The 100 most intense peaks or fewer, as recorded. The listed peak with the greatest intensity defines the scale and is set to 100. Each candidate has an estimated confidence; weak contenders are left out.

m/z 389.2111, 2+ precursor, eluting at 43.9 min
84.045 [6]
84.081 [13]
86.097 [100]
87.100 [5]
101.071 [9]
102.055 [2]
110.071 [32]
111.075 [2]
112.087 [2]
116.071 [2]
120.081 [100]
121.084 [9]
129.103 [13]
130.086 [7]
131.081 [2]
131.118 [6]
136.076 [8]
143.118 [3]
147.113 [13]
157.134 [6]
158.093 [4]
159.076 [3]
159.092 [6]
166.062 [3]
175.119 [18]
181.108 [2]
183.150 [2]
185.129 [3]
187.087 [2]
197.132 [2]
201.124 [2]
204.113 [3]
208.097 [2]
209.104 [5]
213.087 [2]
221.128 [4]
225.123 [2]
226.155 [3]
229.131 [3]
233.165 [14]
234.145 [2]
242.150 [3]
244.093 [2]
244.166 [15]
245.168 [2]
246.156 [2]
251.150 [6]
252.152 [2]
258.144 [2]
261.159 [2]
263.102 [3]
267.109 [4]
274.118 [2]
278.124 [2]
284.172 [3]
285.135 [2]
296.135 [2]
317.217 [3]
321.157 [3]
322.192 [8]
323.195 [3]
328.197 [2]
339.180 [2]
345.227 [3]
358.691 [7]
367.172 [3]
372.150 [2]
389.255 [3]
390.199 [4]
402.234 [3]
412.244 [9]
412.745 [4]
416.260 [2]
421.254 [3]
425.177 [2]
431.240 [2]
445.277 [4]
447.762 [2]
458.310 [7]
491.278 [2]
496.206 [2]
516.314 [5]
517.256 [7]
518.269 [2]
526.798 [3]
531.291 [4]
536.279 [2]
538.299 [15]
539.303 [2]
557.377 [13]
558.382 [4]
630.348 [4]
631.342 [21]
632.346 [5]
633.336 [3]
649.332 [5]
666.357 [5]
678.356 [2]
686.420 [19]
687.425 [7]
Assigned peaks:
m/z 147.113: y1 +K
m/z 244.166: y2 +P
m/z 402.234: y4 +SA
m/z 517.256: y5 +D
m/z 630.348: y6 +L
m/z 261.159: b2 +FL
m/z 129.103: y1-H2O
m/z 130.086: y1-NH3
m/z 226.155: y2-H2O
m/z 233.165: a2
m/z 131.081: internal SA-CO
m/z 159.076: internal SA
m/z 84.081: imm. K-NH3
m/z 86.097: imm. L/I
m/z 120.081: imm. F
m/z 87.100: imm. L/I isotope
m/z 121.084: imm. F isotope
m/z 245.168: y2 isotope
Proposed peptide: FLDSAPK
Confidence in the match: strong
Calculated monoisotopic mass: 776.4069 Da | Matched intensity: 46% | Bond coverage: 5 of 6 | Species: Bombyx mori | Precursor neutral mass: 776.408 Da | Residues the ladder does not order: S4-A5
Another precursor seems to contribute: IASAHEVIVAR [z=3] - y1 175.119, b2 185.129, y2 246.156, y3 345.227, y4 458.310, y5 557.377, y6 686.420

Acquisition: The sample was prepared from Bombyx mori. Recorded for this sample: material: whole animal; time: egg, freshly laid (white); stage: egg. Proteolysis: trypsin. The fragmentation method was HCD, and the measurements were made on Orbitrap Exploris 480.